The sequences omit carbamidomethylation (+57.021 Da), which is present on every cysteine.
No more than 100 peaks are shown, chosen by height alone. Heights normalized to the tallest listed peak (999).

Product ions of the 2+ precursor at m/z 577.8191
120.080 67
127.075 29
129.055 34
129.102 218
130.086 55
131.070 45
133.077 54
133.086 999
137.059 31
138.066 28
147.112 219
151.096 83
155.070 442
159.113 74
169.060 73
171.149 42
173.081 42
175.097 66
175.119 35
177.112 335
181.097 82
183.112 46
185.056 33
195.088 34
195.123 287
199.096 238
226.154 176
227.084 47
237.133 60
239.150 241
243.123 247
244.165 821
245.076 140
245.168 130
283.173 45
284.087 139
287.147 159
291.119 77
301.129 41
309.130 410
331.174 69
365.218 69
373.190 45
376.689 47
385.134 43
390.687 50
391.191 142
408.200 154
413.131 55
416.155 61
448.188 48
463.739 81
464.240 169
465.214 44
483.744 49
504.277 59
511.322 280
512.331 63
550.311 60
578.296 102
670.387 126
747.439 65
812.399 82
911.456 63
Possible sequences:
  NGHVGISFVPK [99%]
Theoretical neutral mass: 1153.6244 Da; Precursor mass error: -0.6 ppm; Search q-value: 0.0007; Protein: Filamin-A (FLNA, P21333); Organism: Homo sapiens; Neutral mass: 1153.624 Da
Assignments:
| m/z | ion |
|---|---|
| 244.165 | y2 |
| 309.130 | b3 |
| 147.112 | y1 |
| 129.102 | y1-H2O |
| 226.154 | y2-H2O |
| 408.200 | b4 |
| 245.168 | y2 isotope |
| 812.399 | b8 |
| 291.119 | b3-H2O |
| 365.218 | y7-H2O++ |
| 120.080 | immonium F |
| 747.439 | y7 |
| 911.456 | b9 |
| 130.086 | y1-NH3 |
| 448.188 | b5-NH3 |
| 465.214 | b5 |

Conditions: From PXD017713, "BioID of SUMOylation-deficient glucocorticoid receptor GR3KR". Taxonomy: Homo sapiens. Digestion was done with trypsin. Recorded with HCD fragmentation (instrument: LTQ Orbitrap Elite).